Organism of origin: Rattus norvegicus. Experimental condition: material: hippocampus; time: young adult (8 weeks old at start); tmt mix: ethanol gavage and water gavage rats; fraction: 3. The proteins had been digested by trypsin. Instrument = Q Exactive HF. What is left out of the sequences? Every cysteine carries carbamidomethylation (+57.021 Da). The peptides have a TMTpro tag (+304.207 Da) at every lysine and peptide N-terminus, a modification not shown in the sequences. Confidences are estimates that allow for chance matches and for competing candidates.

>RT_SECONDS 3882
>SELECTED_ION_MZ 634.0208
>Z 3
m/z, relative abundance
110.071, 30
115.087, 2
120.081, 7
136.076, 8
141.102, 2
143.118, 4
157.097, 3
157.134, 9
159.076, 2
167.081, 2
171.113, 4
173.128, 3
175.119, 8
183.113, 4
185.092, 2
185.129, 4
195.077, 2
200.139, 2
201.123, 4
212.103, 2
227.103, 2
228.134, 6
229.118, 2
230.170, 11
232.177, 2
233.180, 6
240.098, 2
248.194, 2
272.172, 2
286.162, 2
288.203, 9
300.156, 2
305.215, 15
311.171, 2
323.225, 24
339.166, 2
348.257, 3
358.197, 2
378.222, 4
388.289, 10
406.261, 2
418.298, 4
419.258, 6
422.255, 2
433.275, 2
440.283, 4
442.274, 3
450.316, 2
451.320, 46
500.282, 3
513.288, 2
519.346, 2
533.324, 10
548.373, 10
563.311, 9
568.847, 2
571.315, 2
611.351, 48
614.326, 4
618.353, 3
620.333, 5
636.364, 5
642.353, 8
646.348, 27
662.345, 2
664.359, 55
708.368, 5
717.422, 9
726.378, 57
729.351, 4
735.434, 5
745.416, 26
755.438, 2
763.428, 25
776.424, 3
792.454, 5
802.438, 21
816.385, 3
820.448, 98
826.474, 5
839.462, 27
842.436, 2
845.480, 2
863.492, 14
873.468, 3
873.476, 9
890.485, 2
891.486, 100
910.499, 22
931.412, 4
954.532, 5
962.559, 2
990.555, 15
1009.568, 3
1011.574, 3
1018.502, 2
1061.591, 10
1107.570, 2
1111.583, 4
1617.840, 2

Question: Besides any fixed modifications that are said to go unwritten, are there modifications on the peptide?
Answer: No, none.

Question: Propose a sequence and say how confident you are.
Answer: NSGTVGAVALDCK
Probability: 0.99
Alternatives: nothing close

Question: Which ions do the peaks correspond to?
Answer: 143.12 internal-AV-CO; 157.10 internal-VG; 157.13 internal-AL-CO; 159.08 internal-GT; 171.11 internal-AV; 173.13 internal-TV-CO; 183.11 internal-TV-H2O; 185.13 internal-AL; 201.12 internal-TV; 228.13 internal-VGA; 229.12 internal-LD; 300.16 internal-ALD; 305.22 tag ion; 419.26 b1; 451.32 y1; 563.31 b3; 611.35 y2; 636.36 a4; 646.35 b4-H2O; 664.36 b4; 708.37 y3-H2O; 726.38 y3; 735.43 a5; 745.42 b5-H2O; 763.43 b5; 792.45 a6; 802.44 b6-H2O; 820.45 b6; 839.46 y4; 863.49 a7; 873.48 b7-H2O; 891.49 b7; 910.50 y5; 962.56 a8; 990.56 b8; 1009.57 y6; 1061.59 b9

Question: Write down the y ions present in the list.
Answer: y1, y2, y3, y4, y5 and y6.